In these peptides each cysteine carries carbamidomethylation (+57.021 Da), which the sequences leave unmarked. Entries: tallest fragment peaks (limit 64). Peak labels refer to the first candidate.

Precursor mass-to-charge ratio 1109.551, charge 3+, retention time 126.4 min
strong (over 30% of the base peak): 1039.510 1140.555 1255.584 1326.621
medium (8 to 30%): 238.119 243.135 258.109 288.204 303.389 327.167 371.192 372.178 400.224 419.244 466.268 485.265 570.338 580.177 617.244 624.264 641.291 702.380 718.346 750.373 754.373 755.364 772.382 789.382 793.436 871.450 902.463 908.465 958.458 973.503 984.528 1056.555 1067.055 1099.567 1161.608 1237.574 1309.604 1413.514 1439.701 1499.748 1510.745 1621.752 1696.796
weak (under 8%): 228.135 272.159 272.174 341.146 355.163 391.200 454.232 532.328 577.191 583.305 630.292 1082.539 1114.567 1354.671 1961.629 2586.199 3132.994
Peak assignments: y2 +IR at 288.204; y3 +M at 419.244; y4 +I at 532.328; y6 +NF at 793.436; y7 +D at 908.465; y8 +M at 1039.510; y9 +T at 1140.555; y10 +D at 1255.584; y11 +A at 1326.621; y12 +I at 1439.701; y13 +A at 1510.745; y15 +GE at 1696.796; b7 at 772.382; b8 +V at 871.450; b9 +L at 984.528; b10 +D at 1099.567; b13 +PGT at 1354.671; y10-H2O at 1237.574; y11-NH3 at 1309.604; y14-H2O at 1621.752; b4-H2O at 355.163; b6-H2O at 641.291; b7-H2O at 754.373; b7-NH3 at 755.364; b10-NH3 at 1082.539; b14-H2O at 1499.748; b14-H2O++ at 750.373; GEA internal at 258.109; IGEA internal at 371.192
ID: ESGVK(carb)DIVLDPGTYIGEAIADTMDNFIMIR [0.90]
Modifications: carbamylation on K5; Calculated mass: 3325.6210 Da; Explained intensity: 64%; Cleavages seen: 17 of 29; Measured neutral mass: 3325.631 Da; Order taken from the database: E1-I7, P11-T13, Y14-I15, G16-E17, N25-F26, I29-R30

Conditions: Source species: Methanococcus maripaludis. The study asks which genes and proteins of the methanogenic archaeon Methanococcus maripaludis respond to selenium supply. Five replicate cultures grown with selenite (culture 0) were serially passaged eight times in selenium-free medium (cultures 1 to 8), and the proteome and transcriptome of selenium-adequate and selenium-depleted cells were compared. Selenium sources and putative transporter mutants were further tested with a reporter strain. Sample conditions: strain: JJ (DSM 2067); genome: CP026606; material: cells; medium: McSe medium. The digesting enzyme was trypsin. Instrument used: Q Exactive. Fragmentation used: HCD.